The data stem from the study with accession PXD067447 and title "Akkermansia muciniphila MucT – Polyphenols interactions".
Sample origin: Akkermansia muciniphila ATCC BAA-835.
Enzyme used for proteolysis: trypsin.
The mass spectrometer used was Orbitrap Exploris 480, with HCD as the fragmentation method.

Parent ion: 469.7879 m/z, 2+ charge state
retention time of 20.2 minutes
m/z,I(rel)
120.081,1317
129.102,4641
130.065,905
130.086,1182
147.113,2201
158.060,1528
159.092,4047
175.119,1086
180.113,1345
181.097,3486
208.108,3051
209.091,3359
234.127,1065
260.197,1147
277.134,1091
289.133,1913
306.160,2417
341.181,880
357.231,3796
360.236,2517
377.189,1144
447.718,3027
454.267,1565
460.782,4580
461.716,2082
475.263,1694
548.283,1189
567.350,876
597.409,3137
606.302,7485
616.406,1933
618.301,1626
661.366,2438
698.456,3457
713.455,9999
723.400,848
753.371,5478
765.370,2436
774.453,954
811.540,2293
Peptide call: QPPGSVLLK
Conf.: 99%
Alternatives: none
Modifications: none
Formula: C43H75N11O12
Monoisotopic mass: 937.5597 Da
Precursor error: +1.7 ppm
Source protein: Large ribosomal subunit protein uL11 (rplK, B2UQY6)
Protein's organism: Akkermansia muciniphila
What each peak is: 713.455 is y7, 129.102 is y1-H2O, 460.782 is precursor-H2O 2+, 357.231 is y7 2+, 209.091 is b2-NH3, 208.108 is b2-H2O, 661.366 is b7-H2O, 147.113 is y1, 616.406 is y6, 454.267 is internal PGSVL, 548.283 is b6-H2O, 130.086 is y1-NH3, 260.197 is y2, 774.453 is b8-H2O, 341.181 is internal PGSV, 567.350 is internal PGSVLL
Probable second peptide in the scan: WFMDKGR/2 at m/z 470.23, with 175.119 is y1, 360.236 is y3, 475.263 is y4, 606.302 is y5, 753.371 is y6